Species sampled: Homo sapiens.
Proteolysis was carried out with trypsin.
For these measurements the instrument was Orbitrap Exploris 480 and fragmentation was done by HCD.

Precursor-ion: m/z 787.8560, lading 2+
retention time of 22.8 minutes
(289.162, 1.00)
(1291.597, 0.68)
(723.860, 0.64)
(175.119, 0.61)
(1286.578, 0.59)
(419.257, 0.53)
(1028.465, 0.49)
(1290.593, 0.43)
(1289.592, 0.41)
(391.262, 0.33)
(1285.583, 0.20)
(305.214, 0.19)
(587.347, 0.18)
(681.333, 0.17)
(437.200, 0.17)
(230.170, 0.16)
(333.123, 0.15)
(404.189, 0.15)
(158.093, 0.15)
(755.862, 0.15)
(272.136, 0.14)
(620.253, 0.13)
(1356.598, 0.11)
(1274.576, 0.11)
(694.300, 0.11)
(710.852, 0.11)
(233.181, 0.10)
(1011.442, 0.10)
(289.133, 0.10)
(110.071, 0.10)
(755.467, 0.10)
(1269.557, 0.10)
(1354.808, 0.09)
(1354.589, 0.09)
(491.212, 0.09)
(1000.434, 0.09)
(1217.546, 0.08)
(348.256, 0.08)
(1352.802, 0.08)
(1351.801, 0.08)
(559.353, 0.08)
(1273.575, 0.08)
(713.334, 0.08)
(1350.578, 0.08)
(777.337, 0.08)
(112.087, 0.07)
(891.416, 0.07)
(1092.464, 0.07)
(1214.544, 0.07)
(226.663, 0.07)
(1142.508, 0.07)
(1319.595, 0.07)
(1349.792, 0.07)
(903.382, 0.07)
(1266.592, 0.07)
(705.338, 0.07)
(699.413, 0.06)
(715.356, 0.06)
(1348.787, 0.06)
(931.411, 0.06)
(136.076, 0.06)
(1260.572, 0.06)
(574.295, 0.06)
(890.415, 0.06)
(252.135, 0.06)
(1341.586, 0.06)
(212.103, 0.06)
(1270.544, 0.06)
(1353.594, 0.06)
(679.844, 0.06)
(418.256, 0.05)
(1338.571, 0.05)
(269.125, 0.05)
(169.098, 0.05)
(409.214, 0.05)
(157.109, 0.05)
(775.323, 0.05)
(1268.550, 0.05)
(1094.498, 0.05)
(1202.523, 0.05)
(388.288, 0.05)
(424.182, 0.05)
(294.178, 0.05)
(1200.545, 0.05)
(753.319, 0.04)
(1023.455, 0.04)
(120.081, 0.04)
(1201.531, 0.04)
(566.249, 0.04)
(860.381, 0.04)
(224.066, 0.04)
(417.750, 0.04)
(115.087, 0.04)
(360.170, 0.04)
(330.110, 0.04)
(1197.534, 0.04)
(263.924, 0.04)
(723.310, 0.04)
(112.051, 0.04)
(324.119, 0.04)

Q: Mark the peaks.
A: 175.119 -> y1; 437.200 -> y3; 694.300 -> y5; 419.257 -> b1; 587.347 -> b3; 1269.557 -> b8; 157.109 -> y1-H2O; 158.093 -> y1-NH3; 289.133 -> y2-NH3; 777.337 -> y6-CH4SO; 1092.464 -> y9-CH4SO; 391.262 -> a1; 559.353 -> a3; 755.862 -> precursor-CH4SO++; 112.087 -> immonium R-NH3; 305.214 -> cleaved tag

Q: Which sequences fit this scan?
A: [TMTpro]-NPAM[Oxidation]M[Oxidation]QEMMR (confident)

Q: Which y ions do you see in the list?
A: y1, y3 and y5.

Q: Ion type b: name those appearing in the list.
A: b1, b3 and b8.